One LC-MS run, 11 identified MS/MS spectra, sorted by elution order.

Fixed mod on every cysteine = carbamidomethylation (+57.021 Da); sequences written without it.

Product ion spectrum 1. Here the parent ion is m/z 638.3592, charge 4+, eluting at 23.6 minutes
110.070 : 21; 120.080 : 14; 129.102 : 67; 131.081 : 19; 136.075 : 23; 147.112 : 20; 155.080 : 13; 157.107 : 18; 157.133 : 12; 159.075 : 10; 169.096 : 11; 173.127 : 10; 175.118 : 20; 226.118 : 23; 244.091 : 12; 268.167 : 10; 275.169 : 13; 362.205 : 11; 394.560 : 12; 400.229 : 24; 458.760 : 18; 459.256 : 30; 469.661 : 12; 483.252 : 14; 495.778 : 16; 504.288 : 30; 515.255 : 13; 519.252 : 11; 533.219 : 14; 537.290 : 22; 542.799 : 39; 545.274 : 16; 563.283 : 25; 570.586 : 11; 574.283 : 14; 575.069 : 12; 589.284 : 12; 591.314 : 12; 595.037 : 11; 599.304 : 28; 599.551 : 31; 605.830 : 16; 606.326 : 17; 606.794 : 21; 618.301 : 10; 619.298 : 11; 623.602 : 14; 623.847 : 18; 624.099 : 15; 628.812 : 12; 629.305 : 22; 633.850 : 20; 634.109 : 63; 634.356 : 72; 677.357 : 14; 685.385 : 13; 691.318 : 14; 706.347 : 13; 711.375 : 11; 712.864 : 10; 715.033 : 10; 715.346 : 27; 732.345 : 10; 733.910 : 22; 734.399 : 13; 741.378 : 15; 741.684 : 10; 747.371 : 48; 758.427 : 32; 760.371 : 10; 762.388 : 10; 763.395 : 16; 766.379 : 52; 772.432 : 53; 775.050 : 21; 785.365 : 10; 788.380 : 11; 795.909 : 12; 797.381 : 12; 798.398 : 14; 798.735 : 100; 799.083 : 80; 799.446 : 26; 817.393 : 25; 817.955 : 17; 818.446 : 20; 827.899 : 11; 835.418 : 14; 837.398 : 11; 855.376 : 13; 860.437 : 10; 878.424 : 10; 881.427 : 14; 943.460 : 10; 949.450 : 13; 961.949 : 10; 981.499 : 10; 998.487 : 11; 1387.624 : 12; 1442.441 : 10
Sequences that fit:
#1 RPPPQPSRPAPPPPAPPSALPRGGR, probability 0.90
Labelled peaks: y1-18 157.107, y1 175.118, b10^3+ 362.205, b11^3+ 394.560, b8^2+ 458.760, b13^3+ 459.256, y10-17^2+ 495.778, y10^2+ 504.288, b10^2+ 542.799, y23^4+ 575.069, prec-18^4+ 633.850, prec-17^4+ 634.109, prec-17^4+ 13C 634.356, y14^2+ 685.385, y15^2+ 733.910, b15^2+ 772.432, y17^2+ 817.955

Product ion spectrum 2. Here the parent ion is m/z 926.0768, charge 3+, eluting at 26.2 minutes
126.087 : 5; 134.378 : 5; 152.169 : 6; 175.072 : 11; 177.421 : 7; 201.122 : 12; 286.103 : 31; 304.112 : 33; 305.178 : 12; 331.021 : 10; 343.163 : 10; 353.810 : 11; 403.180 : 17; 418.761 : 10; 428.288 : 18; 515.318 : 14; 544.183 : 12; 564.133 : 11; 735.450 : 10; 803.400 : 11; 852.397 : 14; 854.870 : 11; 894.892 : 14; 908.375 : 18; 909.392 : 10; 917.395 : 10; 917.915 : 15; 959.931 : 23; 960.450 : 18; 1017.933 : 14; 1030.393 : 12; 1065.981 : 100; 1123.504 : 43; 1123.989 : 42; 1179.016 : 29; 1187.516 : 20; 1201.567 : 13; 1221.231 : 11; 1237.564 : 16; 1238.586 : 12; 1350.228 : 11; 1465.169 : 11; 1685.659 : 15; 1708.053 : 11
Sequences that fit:
#1 SSEVQDPDSEGQNRMPTDQCSPALK, probability 0.90
Labelled peaks: b2 175.072, b3-18 286.103, b3 304.112, int VQD 343.163, b4 403.180, y4 428.288, y5 515.318, y7 803.400, y17^2+ 959.931, y19^2+ 1065.981, y20^2+ 1123.504, y21-17^2+ 1179.016, y21^2+ 1187.516

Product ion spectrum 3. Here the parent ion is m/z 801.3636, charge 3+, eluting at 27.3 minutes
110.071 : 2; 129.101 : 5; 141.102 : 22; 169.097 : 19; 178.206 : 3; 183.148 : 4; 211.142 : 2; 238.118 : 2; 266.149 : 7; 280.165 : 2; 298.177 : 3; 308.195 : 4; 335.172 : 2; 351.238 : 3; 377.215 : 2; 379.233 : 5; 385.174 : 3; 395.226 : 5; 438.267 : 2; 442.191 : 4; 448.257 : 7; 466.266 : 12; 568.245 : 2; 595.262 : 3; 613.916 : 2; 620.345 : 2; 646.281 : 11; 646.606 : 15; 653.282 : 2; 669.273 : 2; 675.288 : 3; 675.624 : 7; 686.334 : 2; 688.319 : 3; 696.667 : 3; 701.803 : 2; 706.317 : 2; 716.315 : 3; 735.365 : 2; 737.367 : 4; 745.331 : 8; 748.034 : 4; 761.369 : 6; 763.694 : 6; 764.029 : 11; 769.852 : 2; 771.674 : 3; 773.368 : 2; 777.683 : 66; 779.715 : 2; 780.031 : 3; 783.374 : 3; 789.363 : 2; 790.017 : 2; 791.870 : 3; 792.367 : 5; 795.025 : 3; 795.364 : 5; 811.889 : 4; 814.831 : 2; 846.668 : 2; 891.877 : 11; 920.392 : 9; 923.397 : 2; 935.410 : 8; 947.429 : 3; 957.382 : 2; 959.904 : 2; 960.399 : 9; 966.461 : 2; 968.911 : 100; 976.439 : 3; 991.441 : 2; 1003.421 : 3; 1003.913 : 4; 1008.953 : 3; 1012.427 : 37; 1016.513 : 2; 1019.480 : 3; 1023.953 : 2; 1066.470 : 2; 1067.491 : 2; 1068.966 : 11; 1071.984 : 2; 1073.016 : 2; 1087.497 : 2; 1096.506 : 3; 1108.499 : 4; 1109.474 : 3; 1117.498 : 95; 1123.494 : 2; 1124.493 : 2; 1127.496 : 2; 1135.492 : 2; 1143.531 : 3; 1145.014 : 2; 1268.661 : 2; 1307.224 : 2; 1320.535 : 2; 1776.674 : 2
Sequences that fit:
#1 APPLSPGPGGCFEGGAGNCSSRGGR, probability 0.90
Labelled peaks: a2 141.102, b2 169.097, int PL-28 183.148, int PL 211.142, b3 266.149, int PLS-18 280.165, int PLS 298.177, int PPL 308.195, a4 351.238, b4 379.233, int PPLS 395.226, b5-18 448.257, b5 466.266, y12^2+ 568.245, b7 620.345, y14^2+ 706.317, y23^3+ 745.331, y24^3+ 777.683, prec-18^3+ 795.364, y16^2+ 814.831, y18^2+ 891.877, y19^2+ 920.392, y20-18^2+ 959.904, y20-17^2+ 960.399, y20^2+ 968.911, y21-18^2+ 1003.421, y21-17^2+ 1003.913, y21^2+ 1012.427, y22^2+ 1068.966, y23-18^2+ 1108.499, y23^2+ 1117.498, y12 1135.492

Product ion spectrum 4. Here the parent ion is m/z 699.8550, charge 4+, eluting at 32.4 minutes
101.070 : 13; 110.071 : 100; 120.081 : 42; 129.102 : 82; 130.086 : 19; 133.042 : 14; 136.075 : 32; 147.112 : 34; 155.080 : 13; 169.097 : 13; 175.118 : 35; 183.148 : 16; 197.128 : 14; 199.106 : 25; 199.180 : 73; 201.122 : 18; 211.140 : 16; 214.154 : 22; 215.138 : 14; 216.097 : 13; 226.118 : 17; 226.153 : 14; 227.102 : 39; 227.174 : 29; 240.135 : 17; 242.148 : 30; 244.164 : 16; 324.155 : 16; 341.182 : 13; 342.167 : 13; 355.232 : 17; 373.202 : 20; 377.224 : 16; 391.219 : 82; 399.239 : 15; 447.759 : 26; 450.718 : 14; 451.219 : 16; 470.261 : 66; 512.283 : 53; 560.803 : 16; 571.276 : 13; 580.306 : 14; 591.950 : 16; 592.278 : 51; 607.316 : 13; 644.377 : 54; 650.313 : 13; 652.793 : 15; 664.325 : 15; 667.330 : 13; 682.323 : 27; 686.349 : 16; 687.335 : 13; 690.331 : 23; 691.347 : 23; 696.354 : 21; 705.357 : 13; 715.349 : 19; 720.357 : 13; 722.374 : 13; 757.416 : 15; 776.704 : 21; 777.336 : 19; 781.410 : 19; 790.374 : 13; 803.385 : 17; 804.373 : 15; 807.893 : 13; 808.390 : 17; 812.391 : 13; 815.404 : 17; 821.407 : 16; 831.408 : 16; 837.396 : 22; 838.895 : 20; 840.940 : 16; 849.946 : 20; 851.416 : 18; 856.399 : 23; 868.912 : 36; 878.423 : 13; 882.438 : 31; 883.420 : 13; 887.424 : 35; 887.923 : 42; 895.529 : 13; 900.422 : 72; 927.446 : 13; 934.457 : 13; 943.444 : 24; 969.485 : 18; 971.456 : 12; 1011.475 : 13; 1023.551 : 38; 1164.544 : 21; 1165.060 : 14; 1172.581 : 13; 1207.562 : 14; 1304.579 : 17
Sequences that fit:
#1 TRVSSLHLEPPETGVSHLCPEPPEK, probability 0.99
Labelled peaks: imm H 110.071, y1-18 129.102, y1-17 130.086, imm C(cam) 133.042, y1 147.112, int EPP 324.155, y3 373.202, b7^2+ 391.219, b8^2+ 447.759, y4 470.261, b9^2+ 512.283, b10^2+ 560.803, y16^3+ 591.950, b6 644.377, y6 696.354, y14^2+ 790.374, y15^2+ 838.895, y7 856.399, y16-18^2+ 878.423, y16^2+ 887.424, y16^2+ 13C 887.923, y17-17^2+ 943.444, y8 969.485, b9 1023.551

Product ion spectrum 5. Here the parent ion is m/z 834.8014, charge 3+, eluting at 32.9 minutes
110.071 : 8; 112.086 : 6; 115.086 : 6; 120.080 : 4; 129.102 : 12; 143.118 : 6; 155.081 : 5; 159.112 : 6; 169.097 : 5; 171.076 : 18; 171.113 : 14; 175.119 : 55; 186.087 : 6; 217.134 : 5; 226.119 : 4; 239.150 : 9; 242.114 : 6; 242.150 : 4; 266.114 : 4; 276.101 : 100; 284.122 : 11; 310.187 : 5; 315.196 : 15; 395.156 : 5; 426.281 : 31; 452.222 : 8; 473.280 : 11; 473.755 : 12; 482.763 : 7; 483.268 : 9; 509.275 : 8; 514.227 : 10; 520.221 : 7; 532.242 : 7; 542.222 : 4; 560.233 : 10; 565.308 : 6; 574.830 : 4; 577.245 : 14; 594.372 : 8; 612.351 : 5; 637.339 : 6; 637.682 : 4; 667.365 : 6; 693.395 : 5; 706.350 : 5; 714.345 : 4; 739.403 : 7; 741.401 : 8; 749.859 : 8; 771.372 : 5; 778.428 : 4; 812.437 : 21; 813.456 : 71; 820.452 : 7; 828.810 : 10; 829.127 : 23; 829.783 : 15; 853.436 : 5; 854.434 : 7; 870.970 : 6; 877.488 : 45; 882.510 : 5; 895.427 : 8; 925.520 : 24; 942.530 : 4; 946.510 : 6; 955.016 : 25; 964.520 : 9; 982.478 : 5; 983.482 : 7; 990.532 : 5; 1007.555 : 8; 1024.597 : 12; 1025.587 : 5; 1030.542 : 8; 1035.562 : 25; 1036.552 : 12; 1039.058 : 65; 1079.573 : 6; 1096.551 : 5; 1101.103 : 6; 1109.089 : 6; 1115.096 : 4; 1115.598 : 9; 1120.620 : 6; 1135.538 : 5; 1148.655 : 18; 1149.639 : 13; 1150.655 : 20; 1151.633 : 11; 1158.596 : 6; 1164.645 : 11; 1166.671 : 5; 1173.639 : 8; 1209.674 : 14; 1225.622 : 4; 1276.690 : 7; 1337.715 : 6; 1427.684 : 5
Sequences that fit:
#1 VAVRPAPADSALQGQVLAERAGAVR, probability 0.99
Labelled peaks: imm R-17 112.086, a2 143.118, int PA 169.097, b2 171.113, y1 175.119, int QG 186.087, int LQ 242.150, int PAD 284.122, y6^2+ 315.196, b4 426.281, y5 473.280, b10-18^2+ 473.755, b10^2+ 482.763, b11-18^2+ 509.275, b12^2+ 574.830, b6 594.372, y6-17 612.351, b14^2+ 667.365, y7-17 741.401, y8-17 812.437, y16^2+ 813.456, prec-17^3+ 829.127, y17^2+ 870.970, b9 877.488, y9-17 925.520, b10-18 946.510, y19^2+ 955.016, b10 964.520, y20^2+ 990.532, y10-17 1024.597, y21-17^2+ 1030.542, b11 1035.562, y21^2+ 1039.058, b23^2+ 1115.096, b23^2+ 13C 1115.598, b24^2+ 1164.645, y12-17 1209.674, b13 1276.690, y13-17 1337.715

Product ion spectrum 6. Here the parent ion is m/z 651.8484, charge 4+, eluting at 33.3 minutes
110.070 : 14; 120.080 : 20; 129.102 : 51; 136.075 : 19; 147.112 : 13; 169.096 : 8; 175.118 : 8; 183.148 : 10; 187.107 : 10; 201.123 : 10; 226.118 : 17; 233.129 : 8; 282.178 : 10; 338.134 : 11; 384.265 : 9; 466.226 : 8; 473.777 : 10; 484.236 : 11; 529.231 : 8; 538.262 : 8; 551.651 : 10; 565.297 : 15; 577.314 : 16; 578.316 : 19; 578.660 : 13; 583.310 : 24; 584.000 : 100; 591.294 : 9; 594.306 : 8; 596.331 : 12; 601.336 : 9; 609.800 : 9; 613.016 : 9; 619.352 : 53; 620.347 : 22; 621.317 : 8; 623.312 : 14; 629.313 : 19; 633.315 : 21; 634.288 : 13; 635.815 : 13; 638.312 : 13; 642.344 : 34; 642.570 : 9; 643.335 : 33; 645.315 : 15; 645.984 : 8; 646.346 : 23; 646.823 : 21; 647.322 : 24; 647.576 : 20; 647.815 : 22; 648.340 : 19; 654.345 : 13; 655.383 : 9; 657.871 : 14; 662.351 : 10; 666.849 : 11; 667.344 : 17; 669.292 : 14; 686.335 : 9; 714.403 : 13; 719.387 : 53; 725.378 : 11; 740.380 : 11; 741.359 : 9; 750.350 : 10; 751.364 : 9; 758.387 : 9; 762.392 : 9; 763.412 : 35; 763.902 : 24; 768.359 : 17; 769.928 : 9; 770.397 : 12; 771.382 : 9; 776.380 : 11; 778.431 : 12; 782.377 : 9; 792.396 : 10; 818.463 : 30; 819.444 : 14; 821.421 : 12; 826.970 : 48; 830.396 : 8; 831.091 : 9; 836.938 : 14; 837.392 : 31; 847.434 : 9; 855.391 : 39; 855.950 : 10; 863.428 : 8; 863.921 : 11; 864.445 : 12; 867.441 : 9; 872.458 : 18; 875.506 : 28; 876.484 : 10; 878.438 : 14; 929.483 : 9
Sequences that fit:
#1 SVNHGSSVSPPQIISSTIKTHVSNK, probability 0.90
Labelled peaks: imm H 110.070, y1-18 129.102, y1 147.112, b2-18 169.096, b2 187.107, y15^3+ 551.651, y16^3+ 584.000, y11^2+ 601.336, y17^3+ 613.016, y12^2+ 657.871, y6-18 667.344, b7 669.292, y13^2+ 714.403, b8-18 750.350, b8 768.359, y14-17^2+ 769.928, y14^2+ 778.431, y15-17^2+ 818.463, y15^2+ 826.970, b9-18 837.392, b9 855.391, y16^2+ 875.506

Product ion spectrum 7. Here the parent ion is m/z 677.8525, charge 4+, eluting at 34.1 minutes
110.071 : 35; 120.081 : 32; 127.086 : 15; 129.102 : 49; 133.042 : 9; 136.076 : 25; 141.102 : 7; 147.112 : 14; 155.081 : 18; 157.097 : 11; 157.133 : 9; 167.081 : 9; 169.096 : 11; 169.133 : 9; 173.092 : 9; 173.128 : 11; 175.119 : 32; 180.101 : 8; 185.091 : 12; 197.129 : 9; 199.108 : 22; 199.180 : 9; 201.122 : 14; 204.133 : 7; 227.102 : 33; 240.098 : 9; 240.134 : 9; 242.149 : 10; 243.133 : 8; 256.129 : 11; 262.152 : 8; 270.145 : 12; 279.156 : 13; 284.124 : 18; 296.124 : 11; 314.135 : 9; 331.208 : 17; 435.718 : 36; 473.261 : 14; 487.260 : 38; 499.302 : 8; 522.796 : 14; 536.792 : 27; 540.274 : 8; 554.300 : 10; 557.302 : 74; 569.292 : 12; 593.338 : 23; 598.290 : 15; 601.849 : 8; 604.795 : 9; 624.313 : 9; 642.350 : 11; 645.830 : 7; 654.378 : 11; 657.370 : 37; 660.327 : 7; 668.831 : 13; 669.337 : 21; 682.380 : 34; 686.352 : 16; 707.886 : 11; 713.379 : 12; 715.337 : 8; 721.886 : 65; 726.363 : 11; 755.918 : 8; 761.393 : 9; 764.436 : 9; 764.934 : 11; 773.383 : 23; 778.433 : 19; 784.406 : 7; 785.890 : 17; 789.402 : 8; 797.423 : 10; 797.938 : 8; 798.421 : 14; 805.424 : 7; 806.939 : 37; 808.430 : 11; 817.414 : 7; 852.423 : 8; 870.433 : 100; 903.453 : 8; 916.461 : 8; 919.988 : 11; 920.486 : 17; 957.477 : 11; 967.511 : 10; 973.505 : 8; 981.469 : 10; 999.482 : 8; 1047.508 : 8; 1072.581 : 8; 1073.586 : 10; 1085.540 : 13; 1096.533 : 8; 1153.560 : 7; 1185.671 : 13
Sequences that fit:
#1 FGARHLPGHVLQELGPEPSEPEGVR, probability 0.99
Labelled peaks: imm H 110.071, imm F 120.081, int PG-28 127.086, int GV-28 129.102, int PG 155.081, int GV 157.097, int PS-18 167.081, y1 175.119, int PS 185.091, int PE-28 199.108, int PE 227.102, int LQ 242.149, int EL 243.133, y5-18^2+ 270.145, y5^2+ 279.156, int GPE 284.124, int EPS-18 296.124, int EPS 314.135, y3 331.208, y8^2+ 435.718, b9^2+ 487.260, b10^2+ 536.792, y5-17 540.274, y5 557.302, b5 569.292, b11^2+ 593.338, b12^2+ 657.370, b6 682.380, y6 686.352, b13-17^2+ 713.379, b13^2+ 721.886, y7 773.383, b14^2+ 778.433, b15-18^2+ 797.938, b15-17^2+ 798.421, b15^2+ 806.939, y8-18 852.423, y8 870.433, b17^2+ 919.988, b17^2+ 13C 920.486, b9 973.505, y9-18 981.469, y9 999.482, b10 1072.581, b10 13C 1073.586, y10 1096.533, y11 1153.560, b11 1185.671

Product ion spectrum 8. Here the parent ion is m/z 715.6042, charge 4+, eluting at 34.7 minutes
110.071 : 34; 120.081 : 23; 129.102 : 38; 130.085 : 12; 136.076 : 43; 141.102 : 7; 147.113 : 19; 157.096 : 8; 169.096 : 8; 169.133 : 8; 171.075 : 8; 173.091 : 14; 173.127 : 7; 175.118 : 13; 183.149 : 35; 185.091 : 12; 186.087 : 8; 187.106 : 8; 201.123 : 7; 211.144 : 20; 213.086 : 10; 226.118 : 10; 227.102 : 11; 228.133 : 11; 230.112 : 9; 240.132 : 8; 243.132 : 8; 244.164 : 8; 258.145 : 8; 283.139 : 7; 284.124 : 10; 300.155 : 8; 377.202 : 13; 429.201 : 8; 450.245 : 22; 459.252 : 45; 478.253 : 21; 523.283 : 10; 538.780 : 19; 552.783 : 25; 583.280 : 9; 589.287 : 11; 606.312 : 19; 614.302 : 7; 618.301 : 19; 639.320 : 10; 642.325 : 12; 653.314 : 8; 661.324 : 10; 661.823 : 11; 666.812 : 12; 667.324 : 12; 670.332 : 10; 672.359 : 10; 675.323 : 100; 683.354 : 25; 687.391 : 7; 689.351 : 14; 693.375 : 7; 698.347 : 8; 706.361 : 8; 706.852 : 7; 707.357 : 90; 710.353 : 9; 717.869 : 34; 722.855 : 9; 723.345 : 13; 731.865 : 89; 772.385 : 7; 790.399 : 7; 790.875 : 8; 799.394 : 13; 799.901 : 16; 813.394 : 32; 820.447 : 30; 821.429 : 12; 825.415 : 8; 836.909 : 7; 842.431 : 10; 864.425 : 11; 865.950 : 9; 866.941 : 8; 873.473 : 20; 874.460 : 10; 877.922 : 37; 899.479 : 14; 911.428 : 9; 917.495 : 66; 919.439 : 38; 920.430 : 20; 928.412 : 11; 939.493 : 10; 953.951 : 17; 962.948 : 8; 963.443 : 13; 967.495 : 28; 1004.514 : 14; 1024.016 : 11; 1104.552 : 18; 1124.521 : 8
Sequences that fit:
#1 ANTEPRANLHMNLYETSPLTQTTEK, probability 0.99
Labelled peaks: imm H 110.071, y1-18 129.102, y1-17 130.085, imm Y 136.076, y1 147.113, int SP-28 157.096, int PL-28 183.149, int SP 185.091, b2 186.087, int PL 211.144, int EP 227.102, int NL 228.133, int TQ 230.112, y2-18 258.145, y3 377.202, y8-18^2+ 450.245, y8^2+ 459.252, y4 478.253, b10^2+ 552.783, y5-17 589.287, y5 606.312, b11^2+ 618.301, b12-17^2+ 666.812, b12^2+ 675.323, y6-18 689.351, y6 707.357, b13-18^2+ 722.855, b7-17 723.345, b13^2+ 731.865, b14^2+ 813.394, y7 820.447, b15^2+ 877.922, y8-18 899.479, y8 917.495, b16-18^2+ 919.439, b17-18^2+ 962.948, b17-17^2+ 963.443, b9 967.495, y9 1004.514, b10 1104.552

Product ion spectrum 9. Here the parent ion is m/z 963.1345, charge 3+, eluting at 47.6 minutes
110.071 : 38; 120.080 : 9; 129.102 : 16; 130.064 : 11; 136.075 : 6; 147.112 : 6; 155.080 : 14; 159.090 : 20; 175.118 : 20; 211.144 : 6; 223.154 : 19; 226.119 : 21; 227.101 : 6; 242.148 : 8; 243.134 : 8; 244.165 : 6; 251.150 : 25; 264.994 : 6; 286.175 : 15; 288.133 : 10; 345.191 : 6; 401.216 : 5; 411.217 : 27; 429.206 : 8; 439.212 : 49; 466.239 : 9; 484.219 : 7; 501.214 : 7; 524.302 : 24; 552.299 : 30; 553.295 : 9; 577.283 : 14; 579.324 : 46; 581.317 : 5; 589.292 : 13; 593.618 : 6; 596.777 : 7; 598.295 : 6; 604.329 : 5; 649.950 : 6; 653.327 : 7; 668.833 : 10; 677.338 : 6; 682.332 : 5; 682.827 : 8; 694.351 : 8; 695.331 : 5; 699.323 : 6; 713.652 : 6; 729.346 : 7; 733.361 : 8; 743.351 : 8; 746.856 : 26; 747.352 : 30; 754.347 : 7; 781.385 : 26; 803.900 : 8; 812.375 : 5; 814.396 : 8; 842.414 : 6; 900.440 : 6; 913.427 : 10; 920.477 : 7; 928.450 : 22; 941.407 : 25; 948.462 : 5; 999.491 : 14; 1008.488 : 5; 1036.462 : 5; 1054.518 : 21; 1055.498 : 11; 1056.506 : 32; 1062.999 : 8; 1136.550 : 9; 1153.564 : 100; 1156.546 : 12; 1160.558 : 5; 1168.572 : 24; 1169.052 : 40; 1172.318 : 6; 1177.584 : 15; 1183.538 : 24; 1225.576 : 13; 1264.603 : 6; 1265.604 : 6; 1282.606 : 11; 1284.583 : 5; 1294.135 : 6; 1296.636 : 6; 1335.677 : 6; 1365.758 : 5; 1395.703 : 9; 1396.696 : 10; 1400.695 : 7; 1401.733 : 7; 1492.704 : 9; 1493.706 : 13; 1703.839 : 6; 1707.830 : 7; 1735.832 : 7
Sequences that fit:
#1 MGIHIPDRDAAWELEPGAFSDLYQR, probability 0.99
Labelled peaks: imm H 110.071, imm F 120.080, imm Y 136.075, int PG 155.080, imm W 159.090, y1 175.118, int IP 211.144, int IH-28 223.154, int PGA 226.119, int EP 227.101, int EL 243.134, int IH 251.150, a4 411.217, b4 439.212, y3 466.239, int PDRD 484.219, a5 524.302, b5 552.299, y10^2+ 577.283, y4 579.324, b11^2+ 589.292, b12^2+ 682.332, y5 694.351, b13^2+ 746.856, b13^2+ 13C 747.352, y13-17^2+ 754.347, y6 781.385, y23^3+ 900.440, b8 920.477, y7 928.450, y8 999.491, y9 1056.506, y10-17 1136.550, y10 1153.564, b11-17 1160.558, b11 1177.584, y11-18 1264.603, y11-18 13C 1265.604, y11 1282.606, b23-17^2+ 1284.583, y12 1395.703, y12 13C 1396.696, b13 1492.704, b13 13C 1493.706

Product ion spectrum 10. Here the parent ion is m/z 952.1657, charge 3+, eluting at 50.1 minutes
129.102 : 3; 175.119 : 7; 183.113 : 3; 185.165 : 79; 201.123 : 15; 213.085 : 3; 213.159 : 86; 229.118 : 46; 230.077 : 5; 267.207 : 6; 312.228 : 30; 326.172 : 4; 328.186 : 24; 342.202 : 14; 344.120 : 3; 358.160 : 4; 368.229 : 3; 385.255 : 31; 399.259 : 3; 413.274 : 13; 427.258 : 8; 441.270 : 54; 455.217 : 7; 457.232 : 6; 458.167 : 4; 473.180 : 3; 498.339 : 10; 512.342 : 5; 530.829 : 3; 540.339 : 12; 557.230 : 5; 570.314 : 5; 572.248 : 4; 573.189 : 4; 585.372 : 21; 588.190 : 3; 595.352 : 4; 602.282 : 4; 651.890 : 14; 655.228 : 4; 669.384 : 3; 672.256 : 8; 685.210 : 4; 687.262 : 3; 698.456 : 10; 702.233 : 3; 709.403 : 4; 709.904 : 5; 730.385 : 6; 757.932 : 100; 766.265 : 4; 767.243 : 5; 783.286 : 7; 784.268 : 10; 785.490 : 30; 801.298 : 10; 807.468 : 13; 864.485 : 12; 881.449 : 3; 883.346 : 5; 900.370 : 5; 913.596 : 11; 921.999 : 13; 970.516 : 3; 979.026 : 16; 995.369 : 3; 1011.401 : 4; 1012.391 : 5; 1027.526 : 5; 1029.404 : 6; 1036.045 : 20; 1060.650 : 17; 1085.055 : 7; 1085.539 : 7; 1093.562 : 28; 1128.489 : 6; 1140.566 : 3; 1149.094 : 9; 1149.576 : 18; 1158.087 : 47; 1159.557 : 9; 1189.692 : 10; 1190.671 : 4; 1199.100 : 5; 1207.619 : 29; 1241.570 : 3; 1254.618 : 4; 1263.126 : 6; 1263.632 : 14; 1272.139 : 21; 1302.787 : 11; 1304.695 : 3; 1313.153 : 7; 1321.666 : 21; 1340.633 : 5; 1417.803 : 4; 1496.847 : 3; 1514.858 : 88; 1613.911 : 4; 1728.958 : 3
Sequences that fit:
#1 VIVEVEDNNDNVPDLEFKSLSLPIR, probability 0.99
Labelled peaks: y1 175.119, int SL-18 183.113, a2 185.165, int SL 201.123, int PD 213.085, b2 213.159, int VE 229.118, int DN 230.077, b3 312.228, int PDL 326.172, int VEV 328.186, int IVE 342.202, int DNN 344.120, int EVE 358.160, y3-17 368.229, y3 385.255, a4 413.274, b4 441.270, int VEVE 457.232, y4 498.339, a5 512.342, y9^2+ 530.829, b5 540.339, y5 585.372, y10^2+ 595.352, int PDLEF 602.282, y11^2+ 651.890, b6 669.384, y6 698.456, y12^2+ 709.403, y12^2+ 13C 709.904, y13^2+ 757.932, y7 785.490, y14^2+ 807.468, y15^2+ 864.485, y23^3+ 881.449, y16^2+ 921.999, y17-17^2+ 970.516, y17^2+ 979.026, y18-17^2+ 1027.526, y18^2+ 1036.045, y9 1060.650, y19-17^2+ 1085.055, y19^2+ 1093.562, y20-17^2+ 1149.576, y20^2+ 1158.087, y10 1189.692, y21-17^2+ 1199.100, y21^2+ 1207.619, b11 1241.570, y22-18^2+ 1263.126, y22-17^2+ 1263.632, y22^2+ 1272.139, y11 1302.787, y23-17^2+ 1313.153, y23^2+ 1321.666, b12 1340.633, y12 1417.803, y13-18 1496.847, y13 1514.858, y14 1613.911

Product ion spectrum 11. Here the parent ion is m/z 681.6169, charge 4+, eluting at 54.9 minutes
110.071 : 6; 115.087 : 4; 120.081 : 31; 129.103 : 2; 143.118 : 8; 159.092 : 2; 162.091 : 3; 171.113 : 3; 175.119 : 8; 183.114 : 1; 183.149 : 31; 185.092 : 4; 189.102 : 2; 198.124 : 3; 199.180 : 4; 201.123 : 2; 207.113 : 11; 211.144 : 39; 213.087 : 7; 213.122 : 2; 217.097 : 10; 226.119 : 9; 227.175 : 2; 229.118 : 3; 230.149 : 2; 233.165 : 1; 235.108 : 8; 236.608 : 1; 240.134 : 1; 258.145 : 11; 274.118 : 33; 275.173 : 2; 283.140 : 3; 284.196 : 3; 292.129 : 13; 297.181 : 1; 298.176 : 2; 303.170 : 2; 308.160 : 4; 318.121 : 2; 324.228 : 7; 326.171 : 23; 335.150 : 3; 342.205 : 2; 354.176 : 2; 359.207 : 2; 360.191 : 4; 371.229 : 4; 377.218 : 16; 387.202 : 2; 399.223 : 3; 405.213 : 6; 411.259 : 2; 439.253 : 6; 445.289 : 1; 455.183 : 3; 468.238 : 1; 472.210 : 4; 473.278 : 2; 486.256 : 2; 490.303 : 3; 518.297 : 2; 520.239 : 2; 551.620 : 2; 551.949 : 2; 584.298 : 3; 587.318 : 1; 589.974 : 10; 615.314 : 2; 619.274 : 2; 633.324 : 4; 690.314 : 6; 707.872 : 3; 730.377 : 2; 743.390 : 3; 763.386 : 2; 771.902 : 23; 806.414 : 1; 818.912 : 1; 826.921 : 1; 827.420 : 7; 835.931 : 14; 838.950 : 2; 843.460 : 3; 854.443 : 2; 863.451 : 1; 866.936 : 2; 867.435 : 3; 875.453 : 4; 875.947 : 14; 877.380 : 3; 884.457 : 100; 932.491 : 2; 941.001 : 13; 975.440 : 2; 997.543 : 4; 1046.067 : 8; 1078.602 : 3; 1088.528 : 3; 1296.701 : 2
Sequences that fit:
#1 FSGLLDPLLPQGAGLRLVGEAFHCR, probability 0.99
Labelled peaks: imm H 110.071, imm F 120.081, int GL-28 143.118, int GL 171.113, y1 175.119, int PL-28 183.149, int DP-28 185.092, int PQ-28 198.124, int LL-28 199.180, int LD-28 201.123, a2 207.113, int PL 211.144, int DP 213.087, b2-18 217.097, int PQ 226.119, int LL 227.175, int LD 229.118, b2 235.108, y3^2+ 236.608, int SGL-18 240.134, int SGL 258.145, b3-18 274.118, int PQG 283.140, int GLL 284.196, b3 292.129, y2-17 318.121, int PLL 324.228, int LDP 326.171, y2 335.150, int LLD 342.205, int PQGA 354.176, int SGLL 371.229, a4 377.218, b4-18 387.202, int GLLD 399.223, b4 405.213, int LLDP 439.253, y3-17 455.183, y3 472.210, a5 490.303, b5 518.297, y16^3+ 589.974, b6-18 615.314, y4 619.274, b6 633.324, y5 690.314, y12^2+ 707.872, b7 730.377, y13^2+ 743.390, y14-17^2+ 763.386, y14^2+ 771.902, y15-18^2+ 826.921, y15-17^2+ 827.420, y15^2+ 835.931, b8 843.460, y16-18^2+ 875.453, y16-17^2+ 875.947, y16^2+ 884.457, y17-17^2+ 932.491, y17^2+ 941.001, y8 975.440, y18^2+ 997.543, y19^2+ 1046.067, y9 1088.528

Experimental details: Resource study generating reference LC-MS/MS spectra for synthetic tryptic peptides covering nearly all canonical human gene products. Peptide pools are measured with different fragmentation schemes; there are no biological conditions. Sample conditions: run type: standard. Fragmentation type: HCD. Origin: chemical peptide synthesis.